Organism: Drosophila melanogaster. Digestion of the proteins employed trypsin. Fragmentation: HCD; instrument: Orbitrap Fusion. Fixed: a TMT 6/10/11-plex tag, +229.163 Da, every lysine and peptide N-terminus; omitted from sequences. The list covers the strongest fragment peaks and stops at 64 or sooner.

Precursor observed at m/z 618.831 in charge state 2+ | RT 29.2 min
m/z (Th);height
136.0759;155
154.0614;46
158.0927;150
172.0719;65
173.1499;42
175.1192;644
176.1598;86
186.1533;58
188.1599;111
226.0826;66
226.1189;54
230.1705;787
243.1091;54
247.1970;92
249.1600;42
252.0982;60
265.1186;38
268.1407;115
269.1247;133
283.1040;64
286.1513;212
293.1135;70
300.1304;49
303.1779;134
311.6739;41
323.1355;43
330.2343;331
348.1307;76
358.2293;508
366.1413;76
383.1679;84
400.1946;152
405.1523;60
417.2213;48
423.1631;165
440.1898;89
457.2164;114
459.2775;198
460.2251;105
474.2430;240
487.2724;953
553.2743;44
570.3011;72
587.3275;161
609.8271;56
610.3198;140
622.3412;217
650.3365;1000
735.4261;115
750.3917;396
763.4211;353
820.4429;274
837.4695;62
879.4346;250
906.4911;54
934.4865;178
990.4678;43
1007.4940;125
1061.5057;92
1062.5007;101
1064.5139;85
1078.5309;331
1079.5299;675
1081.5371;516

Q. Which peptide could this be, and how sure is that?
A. QEYIGNQR (very high)

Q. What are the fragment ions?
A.
136.0759,Y immonium
158.0927,y1-NH3
172.0719,internal-GN
175.1192,y1
230.1705,tag ion
243.1091,internal-NQ
265.1186,internal-EY-CO
286.1513,y2-NH3
293.1135,internal-EY
300.1304,internal-GNQ
303.1779,y2
330.2343,a1
358.2293,b1
400.1946,y3-NH3
417.2213,y3
457.2164,y4-NH3
459.2775,a2
474.2430,y4
487.2724,b2
570.3011,y5-NH3
587.3275,y5
609.8271,p-H2O 2+
610.3198,p-NH3 2+
622.3412,a3
650.3365,b3
735.4261,a4
750.3917,y6
763.4211,b4
820.4429,b5
879.4346,y7
906.4911,a6
934.4865,b6

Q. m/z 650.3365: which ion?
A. mz=650.3365; ion=b3; description=the first 3 residues (QEY), charge 1+

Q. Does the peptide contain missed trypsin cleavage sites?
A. No site was missed.